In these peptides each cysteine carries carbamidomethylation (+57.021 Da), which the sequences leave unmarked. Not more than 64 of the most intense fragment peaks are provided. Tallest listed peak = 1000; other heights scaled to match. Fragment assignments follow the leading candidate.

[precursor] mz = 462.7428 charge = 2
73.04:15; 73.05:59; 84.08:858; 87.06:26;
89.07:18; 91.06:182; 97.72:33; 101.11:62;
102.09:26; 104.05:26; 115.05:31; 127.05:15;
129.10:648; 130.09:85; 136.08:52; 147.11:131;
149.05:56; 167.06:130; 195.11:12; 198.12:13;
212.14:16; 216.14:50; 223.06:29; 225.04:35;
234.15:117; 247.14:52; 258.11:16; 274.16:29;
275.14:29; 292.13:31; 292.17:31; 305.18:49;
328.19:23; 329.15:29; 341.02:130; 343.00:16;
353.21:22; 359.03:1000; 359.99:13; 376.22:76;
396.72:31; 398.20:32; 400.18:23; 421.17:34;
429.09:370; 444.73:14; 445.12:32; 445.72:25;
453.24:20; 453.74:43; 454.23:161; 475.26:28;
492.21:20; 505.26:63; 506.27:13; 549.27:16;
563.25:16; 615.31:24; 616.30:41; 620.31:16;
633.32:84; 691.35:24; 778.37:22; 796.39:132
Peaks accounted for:
- 147.11: y(1) +K
- 234.15: y(2) +S
- 305.18: y(3) +A
- 376.22: y(4) +A
- 505.26: y(5) +E
- 633.32: y(6) +Q
- 796.39: y(7) +Y
- 292.17: b(2) +KY
- 549.27: b(4) +QE
- 275.14: b(4)^2
- 620.31: b(5) +A
- 691.35: b(6) +A
- 778.37: b(7) +S
- 129.10: y(1)-18
- 130.09: y(1)-17
- 216.14: y(2)-18
- 615.31: y(6)-18
- 616.30: y(6)-17
- 274.16: b(2)-18
- 101.11: a(1)
- 453.74: precursor-18^2
- 454.23: precursor-17^2
- 329.15: int(QEA)
- 400.18: int(QEAA)
- 421.17: int(YQE)
- 492.21: int(YQEA)
- 84.08: imm. K-17
- 136.08: imm. Y
Top hit: KYQEAASK, probability 0.99
Mods: none; Formula: C40H65N11O14; Precursor error: -0.2 ppm; Matched intensity: 53%; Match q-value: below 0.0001; Protein match: Large ribosomal subunit protein uL1 (rplA, P66091); Precursor neutral mass: 923.471 Da; Stretches of unproven order: none

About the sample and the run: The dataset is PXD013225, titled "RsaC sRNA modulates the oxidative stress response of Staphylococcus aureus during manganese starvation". The material is from Staphylococcus aureus. Sample details: material: cytoplasmic proteins; method: label-free nanoLC-MS/MS. Protein digestion was performed with trypsin.